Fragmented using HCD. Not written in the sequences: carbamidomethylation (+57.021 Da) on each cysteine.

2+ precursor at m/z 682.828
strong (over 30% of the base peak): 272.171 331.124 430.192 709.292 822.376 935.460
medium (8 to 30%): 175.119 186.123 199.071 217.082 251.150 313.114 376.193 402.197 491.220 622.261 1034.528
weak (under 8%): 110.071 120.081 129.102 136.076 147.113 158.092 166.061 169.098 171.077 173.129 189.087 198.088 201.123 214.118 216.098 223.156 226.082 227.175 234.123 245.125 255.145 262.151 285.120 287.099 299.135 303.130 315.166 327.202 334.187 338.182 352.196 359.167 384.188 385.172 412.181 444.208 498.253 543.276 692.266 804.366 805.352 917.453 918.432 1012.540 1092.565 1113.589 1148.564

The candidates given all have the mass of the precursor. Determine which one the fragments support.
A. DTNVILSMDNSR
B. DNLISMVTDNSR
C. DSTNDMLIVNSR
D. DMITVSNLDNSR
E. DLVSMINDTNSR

The answer is DTNVILSMDNSR, option A.

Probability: 99%
Interpreted peaks: y1 +R (175.119), y2 +S (262.151), y3 +N (376.193), y4 +D (491.220), y5 +M (622.261), y6 +S (709.292), y7 +L (822.376), y8 +I (935.460), y9 +V (1034.528), y10 +N (1148.564), b2 +DT (217.082), b3 +N (331.124), b4 +V (430.192), b5 +I (543.276), y1-NH3 (158.092), y2-NH3 (245.125), y3-NH3 (359.167), y6-NH3 (692.266), y7-H2O (804.366), y7-NH3 (805.352), y8-H2O (917.453), y8-NH3 (918.432), b2-H2O (199.071), b3-H2O (313.114), b4-H2O (412.181), a2 (189.087), a3 (303.130), a4 (402.197), int LS-CO (173.129), int NV-CO (186.123), int TN-H2O (198.088), int LS (201.123), int NV (214.118), int TN (216.098), int IL (227.175), int TNV (315.166), int NVI (327.202)